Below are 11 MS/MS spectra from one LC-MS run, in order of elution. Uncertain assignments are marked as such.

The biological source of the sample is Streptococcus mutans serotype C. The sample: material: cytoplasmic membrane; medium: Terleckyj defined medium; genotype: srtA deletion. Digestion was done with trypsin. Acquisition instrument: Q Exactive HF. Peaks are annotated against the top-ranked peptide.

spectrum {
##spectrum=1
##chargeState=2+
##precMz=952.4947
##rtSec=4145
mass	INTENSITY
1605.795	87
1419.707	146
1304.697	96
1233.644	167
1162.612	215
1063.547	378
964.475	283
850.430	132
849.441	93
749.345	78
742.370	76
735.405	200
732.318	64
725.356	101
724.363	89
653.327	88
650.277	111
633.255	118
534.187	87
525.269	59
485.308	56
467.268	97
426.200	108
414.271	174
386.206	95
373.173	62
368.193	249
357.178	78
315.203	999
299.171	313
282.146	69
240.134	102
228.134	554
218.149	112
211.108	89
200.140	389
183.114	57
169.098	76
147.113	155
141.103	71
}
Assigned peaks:
147.113 → y1
218.149 → y2
315.203 → y3
414.271 → y4
485.308 → y5
735.405 → y7
850.430 → y8
964.475 → y9
1063.547 → y10
1162.612 → y11
1233.644 → y12
1304.697 → y13
1419.707 → y14
1605.795 → y16
228.134 → b2
299.171 → b3
386.206 → b4
742.370 → b8
211.108 → b2-NH3
282.146 → b3-NH3
368.193 → b4-H2O
653.327 → b7-H2O
724.363 → b8-H2O
200.140 → a2
141.103 → int PA-CO
169.098 → int PA
357.178 → int VDAA
373.173 → int ASVD
Candidate sequences:
- NLASVDAAVVNN(deam)SYAVPAK (85%)
- NLASVDAAVVN(deam)NSYAVPAK (15%)
Monoisotopic mass: 1902.9687 Da; Mass error: +3.2 ppm; Explained intensity: 84%; Residues whose order the peaks leave open: N1-L2, S13-Y14

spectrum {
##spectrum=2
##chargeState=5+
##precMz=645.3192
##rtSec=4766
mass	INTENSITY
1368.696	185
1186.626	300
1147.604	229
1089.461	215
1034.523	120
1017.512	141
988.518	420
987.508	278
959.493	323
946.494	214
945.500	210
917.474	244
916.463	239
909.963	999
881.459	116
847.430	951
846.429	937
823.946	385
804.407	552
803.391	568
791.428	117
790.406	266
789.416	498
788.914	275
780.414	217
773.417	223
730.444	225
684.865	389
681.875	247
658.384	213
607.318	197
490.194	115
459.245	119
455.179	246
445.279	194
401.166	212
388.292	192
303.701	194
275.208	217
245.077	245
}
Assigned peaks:
275.208 → y2
388.292 → y3
730.444 → y6
1186.626 → y11
780.414 → y15^2
823.946 → y16^2
881.459 → y17^2
909.963 → y18^2
959.493 → y19^2
490.194 → b4
1089.461 → b10
401.166 → int ADVD
Candidate sequences:
- SDWTQADVDALTVGDSSTGKGGDNLNEVLKK with an M+2 precursor (90%)
Monoisotopic mass: 3219.5531 Da; Explained intensity: 29%; Residues whose order the peaks leave open: S1-T4, Q5-A10, L11-T12, S17-K20, G21-L25, N26-V28

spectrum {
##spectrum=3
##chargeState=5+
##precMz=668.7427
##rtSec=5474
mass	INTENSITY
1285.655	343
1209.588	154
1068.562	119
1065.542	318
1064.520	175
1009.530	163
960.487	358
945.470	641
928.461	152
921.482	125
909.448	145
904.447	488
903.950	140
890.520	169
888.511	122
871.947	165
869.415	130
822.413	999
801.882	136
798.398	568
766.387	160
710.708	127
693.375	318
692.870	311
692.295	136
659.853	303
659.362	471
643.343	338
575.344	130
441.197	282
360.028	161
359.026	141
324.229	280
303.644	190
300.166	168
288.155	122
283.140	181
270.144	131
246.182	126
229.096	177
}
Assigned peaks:
246.182 → y2
1285.655 → y11
643.343 → y11^2
692.870 → y12^2
766.387 → y13^2
903.950 → y16^2
960.487 → y17^2
1065.542 → y19^2
710.708 → y19^3
798.398 → b7
945.470 → b8
1209.588 → b10
904.447 → b16^2
928.461 → b24^3
871.947 → y16-CH4SO^2
270.144 → int LSS-H2O
288.155 → int LSS
324.229 → int PLL
441.197 → int PEVD
693.375 → y12^2 M+1
Candidate sequences:
- KTPEVDQFYTPLLSSTM(ox)VSDELERPNVVK with an M+1 precursor (90%)
Monoisotopic mass: 3337.6752 Da; Explained intensity: 56%; Residues whose order the peaks leave open: K1-Q7, Y9-T10, P11-L12, S14-T16, S19-R24, P25-V27, V28-K29

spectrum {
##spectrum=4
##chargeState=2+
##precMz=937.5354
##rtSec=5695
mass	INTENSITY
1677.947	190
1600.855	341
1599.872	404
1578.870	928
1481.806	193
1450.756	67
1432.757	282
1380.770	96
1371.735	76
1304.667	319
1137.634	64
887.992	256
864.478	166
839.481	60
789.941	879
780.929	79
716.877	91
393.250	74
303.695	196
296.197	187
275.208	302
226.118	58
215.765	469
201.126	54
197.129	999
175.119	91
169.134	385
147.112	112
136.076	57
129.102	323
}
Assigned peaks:
147.112 → y1
275.208 → y2
1137.634 → y10
1380.770 → y13
1481.806 → y14
1578.870 → y15
789.941 → y15^2
1677.947 → y16
839.481 → y16^2
887.992 → y17^2
197.129 → b2
296.197 → b3
393.250 → b4
1371.735 → b14
1599.872 → b16
864.478 → b17^2
129.102 → y1-H2O
780.929 → y15-H2O^2
169.134 → a2
Candidate sequences:
- VPVPTGSVTELVAVLDKK with a sodium ion in place of a proton (+21.982 Da) (unlocalised) (90%)

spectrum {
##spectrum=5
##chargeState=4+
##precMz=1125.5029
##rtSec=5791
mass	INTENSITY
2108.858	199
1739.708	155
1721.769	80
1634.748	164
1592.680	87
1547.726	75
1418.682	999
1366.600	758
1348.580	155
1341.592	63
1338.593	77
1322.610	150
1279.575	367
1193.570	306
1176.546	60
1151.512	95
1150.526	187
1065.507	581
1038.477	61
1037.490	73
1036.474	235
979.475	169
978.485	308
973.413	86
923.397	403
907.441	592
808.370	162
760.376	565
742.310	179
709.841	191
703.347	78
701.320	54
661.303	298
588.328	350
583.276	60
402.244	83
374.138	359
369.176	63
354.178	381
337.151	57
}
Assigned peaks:
402.244 → y3
588.328 → y4
703.347 → y5
760.376 → y6
907.441 → y7
978.485 → y8
1065.507 → y9
1193.570 → y10
1418.682 → y12
709.841 → y12^2
1547.726 → y13
1634.748 → y14
1721.769 → y15
661.303 → b5
808.370 → b6
923.397 → b7
1036.474 → b8
1150.526 → b9
1279.575 → b10
1366.600 → b11
1592.680 → b13
1739.708 → b14
1176.546 → y10-NH3
701.320 → y12-NH3^2
1322.610 → y24-H2O^2
1348.580 → b11-H2O
354.178 → int PQQ
369.176 → int PAAE
374.138 → int PEM(ox)
Candidate sequences:
- RQNFDFDLNESPEM(ox)PAAEPQQTQSSSEPQQSAFGDWNLR with an M+1 precursor (65%)
- RQNFDFDLNESPEMPSAEPQQTQSSSEPQQSAFGDWNLR with an M+1 precursor (25%)

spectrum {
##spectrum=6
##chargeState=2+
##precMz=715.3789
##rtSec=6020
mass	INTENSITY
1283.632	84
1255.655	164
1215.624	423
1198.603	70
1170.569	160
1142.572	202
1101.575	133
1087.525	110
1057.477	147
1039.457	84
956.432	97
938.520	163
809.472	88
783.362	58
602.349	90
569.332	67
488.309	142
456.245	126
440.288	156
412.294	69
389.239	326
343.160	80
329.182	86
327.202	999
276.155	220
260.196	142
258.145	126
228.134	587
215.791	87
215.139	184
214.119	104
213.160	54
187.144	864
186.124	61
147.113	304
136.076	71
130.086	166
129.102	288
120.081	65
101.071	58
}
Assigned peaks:
147.113 → y1
260.196 → y2
809.472 → y7
938.520 → y8
1101.575 → y9
1215.624 → y10
215.139 → b2
329.182 → b3
956.432 → b8
1057.477 → b9
1170.569 → b10
129.102 → y1-H2O
130.086 → y1-NH3
1198.603 → y10-NH3
1039.457 → b9-H2O
187.144 → a2
1142.572 → a10
228.134 → int IN
136.076 → immonium Y
Candidate sequences:
- TINYEAIETLLK, carrying a sodium ion in place of a proton (+21.982 Da) at an undetermined site (90%)

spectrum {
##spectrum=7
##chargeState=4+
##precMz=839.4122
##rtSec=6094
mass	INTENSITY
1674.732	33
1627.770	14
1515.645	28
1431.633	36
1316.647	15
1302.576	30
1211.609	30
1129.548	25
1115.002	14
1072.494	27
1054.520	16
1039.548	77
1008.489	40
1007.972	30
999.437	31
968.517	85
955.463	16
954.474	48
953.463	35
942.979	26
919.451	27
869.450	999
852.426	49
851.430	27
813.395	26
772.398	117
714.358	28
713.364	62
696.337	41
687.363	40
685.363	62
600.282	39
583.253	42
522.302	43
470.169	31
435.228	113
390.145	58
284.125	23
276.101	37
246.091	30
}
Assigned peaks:
522.302 → y4
685.363 → y5
772.398 → y6
869.450 → y7
435.228 → y7^2
968.517 → y8
1039.548 → y9
276.101 → b3
390.145 → b4
600.282 → b6
713.364 → b7
1129.548 → b11
1007.972 → b19^2
1072.494 → b20^2
851.430 → y7-H2O
852.426 → y7-NH3
470.169 → b5-NH3
583.253 → b6-NH3
696.337 → b7-NH3
999.437 → b10-NH3
1211.609 → b12-NH3
246.091 → int MN
Candidate sequences:
- SGMNPLITN(deam)SLVNRTDDNAETAAVPSYSFIR (70%)
- SGMNPLITNSLVN(deam)RTDDNAETAAVPSYSFIR (5%)
- something else (25%)

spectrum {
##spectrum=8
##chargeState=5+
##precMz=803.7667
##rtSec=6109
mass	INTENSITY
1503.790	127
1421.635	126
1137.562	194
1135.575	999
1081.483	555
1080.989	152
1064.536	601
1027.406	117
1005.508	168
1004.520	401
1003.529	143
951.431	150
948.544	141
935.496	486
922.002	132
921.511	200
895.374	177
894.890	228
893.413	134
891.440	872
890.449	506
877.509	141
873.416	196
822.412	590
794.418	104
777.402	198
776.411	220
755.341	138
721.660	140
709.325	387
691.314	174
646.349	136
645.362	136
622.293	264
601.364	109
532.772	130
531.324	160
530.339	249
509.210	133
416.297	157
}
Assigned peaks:
416.297 → y3
530.339 → y4
645.362 → y5
776.411 → y6
890.449 → y7
1003.529 → y8
1421.635 → y12
894.890 → y15^2
951.431 → y16^2
1081.483 → y18^2
509.210 → b5
622.293 → b6
709.325 → b7
822.412 → b8
935.496 → b9
1064.536 → b10
532.772 → b10^2
1135.575 → b11
873.416 → y7-NH3
691.314 → b7-H2O
794.418 → a8
Candidate sequences:
- AANDHLSILEAWSDNDTPYLHDDGDN(deam)MINMDNKLR (75%)
- AANDHLSILEAWSDNDTPYLHDDGDNMINMDN(deam)KLR (5%)
- AANDHLSILEAWSDNDTPYLHDDGDNMIN(deam)MDNKLR (5%)

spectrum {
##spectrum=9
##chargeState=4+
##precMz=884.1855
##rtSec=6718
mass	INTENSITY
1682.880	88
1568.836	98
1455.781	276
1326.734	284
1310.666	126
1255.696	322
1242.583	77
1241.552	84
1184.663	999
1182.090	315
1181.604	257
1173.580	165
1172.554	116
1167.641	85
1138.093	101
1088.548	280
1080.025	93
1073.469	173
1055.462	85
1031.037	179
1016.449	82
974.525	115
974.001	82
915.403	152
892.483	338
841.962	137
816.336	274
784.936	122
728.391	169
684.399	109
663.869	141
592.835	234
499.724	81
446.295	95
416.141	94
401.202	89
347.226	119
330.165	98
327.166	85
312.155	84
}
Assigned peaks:
347.226 → y3
446.295 → y4
1184.663 → y10
592.835 → y10^2
1255.696 → y11
1326.734 → y12
663.869 → y12^2
1455.781 → y13
728.391 → y13^2
1568.836 → y14
784.936 → y14^2
1682.880 → y15
841.962 → y15^2
892.483 → y16^2
974.001 → y17^2
1031.037 → y18^2
1088.548 → y19^2
1138.093 → y20^2
1181.604 → y21^2
330.165 → b3
401.202 → b4
816.336 → b8
915.403 → b9
1016.449 → b10
1073.469 → b11
1172.554 → b12
1167.641 → y10-NH3
1080.025 → y19-NH3^2
312.155 → b3-H2O
1055.462 → b11-H2O
1241.552 → b13-H2O
416.141 → int N(deam)GNE
Candidate sequences:
- ITDAN(deam)GNEVTGVSVDNYTNLEAAPQEIRDVLSK (80%)
- ITDANGN(deam)EVTGVSVDNYTNLEAAPQEIRDVLSK (15%)

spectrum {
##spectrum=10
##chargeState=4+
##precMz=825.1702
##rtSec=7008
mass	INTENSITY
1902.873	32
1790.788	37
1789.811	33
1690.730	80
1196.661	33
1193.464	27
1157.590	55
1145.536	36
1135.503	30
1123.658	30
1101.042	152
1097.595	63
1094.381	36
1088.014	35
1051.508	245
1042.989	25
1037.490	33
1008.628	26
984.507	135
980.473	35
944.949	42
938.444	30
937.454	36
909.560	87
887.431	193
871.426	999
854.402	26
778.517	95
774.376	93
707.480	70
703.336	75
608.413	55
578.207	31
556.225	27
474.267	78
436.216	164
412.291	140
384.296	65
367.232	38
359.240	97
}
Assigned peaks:
359.240 → y3
474.267 → y4
703.336 → y6
774.376 → y7
871.426 → y8
436.216 → y8^2
984.507 → y9
1097.595 → y10
1196.661 → y11
887.431 → y16^2
944.949 → y17^2
980.473 → y18^2
1037.490 → y19^2
1088.014 → y20^2
1145.536 → y21^2
412.291 → b4
608.413 → b6
707.480 → b7
778.517 → b8
909.560 → b9
1008.628 → b10
1123.658 → b11
937.454 → b18^2
1051.508 → b20^2
1101.042 → b21^2
1157.590 → b22^2
854.402 → y8-NH3
1042.989 → b20-NH3^2
384.296 → a4
367.232 → int GIPV
578.207 → int PDD(na)ID
Candidate sequences:
- KLGIPVVAMVDTNADPDDIDVIIPANDDAIR, carrying a sodium ion in place of a proton (+21.982 Da) at an undetermined site (90%)

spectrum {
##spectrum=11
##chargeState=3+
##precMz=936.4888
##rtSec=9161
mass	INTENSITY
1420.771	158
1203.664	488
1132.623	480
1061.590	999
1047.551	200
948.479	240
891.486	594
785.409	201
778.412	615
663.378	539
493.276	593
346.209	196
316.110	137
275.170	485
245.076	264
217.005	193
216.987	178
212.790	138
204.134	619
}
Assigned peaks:
204.134 → y2
275.170 → y3
346.209 → y4
493.276 → y5
663.378 → y7
778.412 → y8
891.486 → y9
1061.590 → y11
1132.623 → y12
1203.664 → y13
785.409 → b9
948.479 → b10
1047.551 → b11
245.076 → int ED
316.110 → int AED
Candidate sequences:
- VINSGATAAYVAEDELAAGLLN(deam)GLFAAGK (90%)
Monoisotopic mass: 2806.4389 Da; Mass error: +2.0 ppm; Explained intensity: 91%; Residues whose order the peaks leave open: V1-A9, A12-L16, G19-L20, G23-L24, G28-K29